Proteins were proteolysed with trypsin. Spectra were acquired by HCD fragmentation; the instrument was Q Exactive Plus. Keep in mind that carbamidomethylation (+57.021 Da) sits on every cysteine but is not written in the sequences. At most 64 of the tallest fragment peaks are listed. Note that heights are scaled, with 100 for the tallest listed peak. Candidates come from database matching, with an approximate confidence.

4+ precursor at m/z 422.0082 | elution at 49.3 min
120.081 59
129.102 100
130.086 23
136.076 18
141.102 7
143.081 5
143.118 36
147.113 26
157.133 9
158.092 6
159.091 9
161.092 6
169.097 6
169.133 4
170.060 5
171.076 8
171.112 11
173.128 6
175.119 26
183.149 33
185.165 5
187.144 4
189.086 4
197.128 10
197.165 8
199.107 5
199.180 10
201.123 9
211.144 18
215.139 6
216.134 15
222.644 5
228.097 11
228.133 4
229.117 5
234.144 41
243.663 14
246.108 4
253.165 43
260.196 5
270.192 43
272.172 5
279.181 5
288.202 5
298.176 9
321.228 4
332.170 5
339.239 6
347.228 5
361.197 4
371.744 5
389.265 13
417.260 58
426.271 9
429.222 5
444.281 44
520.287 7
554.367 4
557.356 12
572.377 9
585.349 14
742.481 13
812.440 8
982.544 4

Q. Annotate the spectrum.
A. 147.113 [y1], 234.144 [y2], 347.228 [y3], 444.281 [y4], 222.644 [y4²⁺], 572.377 [y5], 742.481 [y7], 371.744 [y7²⁺], 270.192 [b2], 417.260 [b3], 585.349 [b5], 129.102 [y1-H2O], 130.086 [y1-NH3], 216.134 [y2-H2O], 426.271 [y4-H2O], 554.367 [y5-H2O], 253.165 [b2-NH3], 812.440 [b8-H2O], 982.544 [b10-H2O], 389.265 [a3], 557.356 [a5], 141.102 [internal-PA-CO], 143.118 [internal-GI-CO], 161.092 [internal-TS-CO], 169.097 [internal-PA], 171.076 [internal-TS-H2O], 171.112 [internal-GI], 173.128 [internal-IS-CO], 183.149 [internal-PI-CO], 189.086 [internal-TS], 201.123 [internal-IS], 211.144 [internal-PI], 228.097 [internal-TSG-H2O], 228.133 [internal-GIG], 246.108 [internal-TSG], 298.176 [internal-PIS], 339.239 [internal-IKP], 120.081 [imm(F)]

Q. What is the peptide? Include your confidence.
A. IRFPATSGIGIKPISK (0.99)

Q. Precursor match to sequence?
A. With a calculated m/z of 422.0082, the error comes to +0.1 ppm.

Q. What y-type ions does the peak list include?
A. y1, y2, y3, y4, y5 and y7.